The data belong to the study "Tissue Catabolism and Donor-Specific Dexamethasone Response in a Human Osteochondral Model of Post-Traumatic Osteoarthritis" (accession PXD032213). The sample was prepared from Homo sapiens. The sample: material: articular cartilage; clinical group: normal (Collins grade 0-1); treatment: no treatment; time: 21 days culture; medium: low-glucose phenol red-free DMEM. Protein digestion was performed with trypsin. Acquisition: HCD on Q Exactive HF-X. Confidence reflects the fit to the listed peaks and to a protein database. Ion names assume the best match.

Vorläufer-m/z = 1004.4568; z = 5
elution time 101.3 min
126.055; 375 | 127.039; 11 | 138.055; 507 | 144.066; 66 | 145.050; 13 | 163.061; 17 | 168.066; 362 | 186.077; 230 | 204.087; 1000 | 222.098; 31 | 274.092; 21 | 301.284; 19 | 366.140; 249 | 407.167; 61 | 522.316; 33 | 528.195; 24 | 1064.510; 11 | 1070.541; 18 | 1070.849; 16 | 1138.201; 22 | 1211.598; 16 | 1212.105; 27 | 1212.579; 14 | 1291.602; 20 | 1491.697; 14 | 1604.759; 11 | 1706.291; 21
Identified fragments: none
Potential peptides: none found
Observed mass: 5017.248 Da